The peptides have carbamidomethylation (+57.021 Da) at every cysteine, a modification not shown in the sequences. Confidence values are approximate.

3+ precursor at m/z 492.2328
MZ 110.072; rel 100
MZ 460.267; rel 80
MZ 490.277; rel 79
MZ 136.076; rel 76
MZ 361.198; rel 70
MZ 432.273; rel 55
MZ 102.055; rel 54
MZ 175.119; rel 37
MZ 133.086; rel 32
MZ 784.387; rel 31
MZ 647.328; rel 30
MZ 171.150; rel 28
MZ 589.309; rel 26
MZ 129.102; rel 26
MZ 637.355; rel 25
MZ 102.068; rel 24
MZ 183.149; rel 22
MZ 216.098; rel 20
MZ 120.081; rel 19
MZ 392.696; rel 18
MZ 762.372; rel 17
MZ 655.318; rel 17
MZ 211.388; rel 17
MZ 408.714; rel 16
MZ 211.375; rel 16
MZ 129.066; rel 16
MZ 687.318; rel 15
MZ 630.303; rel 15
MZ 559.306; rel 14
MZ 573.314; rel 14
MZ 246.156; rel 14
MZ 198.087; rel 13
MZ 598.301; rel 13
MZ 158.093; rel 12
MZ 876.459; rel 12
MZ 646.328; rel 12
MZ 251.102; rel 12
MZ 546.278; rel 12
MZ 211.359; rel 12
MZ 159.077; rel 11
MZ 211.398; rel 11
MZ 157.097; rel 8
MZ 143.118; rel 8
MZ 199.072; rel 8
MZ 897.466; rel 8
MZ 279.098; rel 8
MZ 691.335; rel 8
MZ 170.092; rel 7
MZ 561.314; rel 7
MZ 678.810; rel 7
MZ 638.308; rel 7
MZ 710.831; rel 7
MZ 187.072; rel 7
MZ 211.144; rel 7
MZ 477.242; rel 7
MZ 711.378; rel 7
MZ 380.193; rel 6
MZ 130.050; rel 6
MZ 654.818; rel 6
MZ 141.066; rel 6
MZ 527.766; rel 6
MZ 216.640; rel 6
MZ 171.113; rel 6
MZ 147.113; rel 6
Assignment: TNNM[Oxidation]TLHTNWAR
Probability: 99%
Could also be: none close
PTMs: oxidation on M4
Chemical formula: C61H95N21O20S
Precursor mass error: -1.2 ppm
Explained intensity: 27%
Protein match: NAD-reducing hydrogenase HoxS subunit beta (hoxH, P22320)
Position in protein: 334-345
Observed mass: 1473.677 Da
Interpreted peaks: 175.119 y1; 246.156 y2; 546.278 y4; 647.328 y5; 784.387 y6; 392.696 y6^2; 897.466 y7; 630.303 y10^2; 687.318 y11^2; 216.098 b2; 158.093 y1-17; 598.301 y10-64^2; 678.810 y11-17^2; 198.087 b2-18; 199.072 b2-17; 110.072 immonium H

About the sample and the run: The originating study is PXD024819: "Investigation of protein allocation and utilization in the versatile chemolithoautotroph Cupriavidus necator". Biological source: Cupriavidus necator H16. The sample: strain: H16 (DSM 428); genome: GCA_000009285.2; material: whole cells; setting: chemostat steady state; medium: minimal medium, ammonium limitation (fructose carbon source); dilution rate: 0.25 per hour. Protease for the digest: trypsin. Fragmentation: HCD; instrument: Q Exactive HF.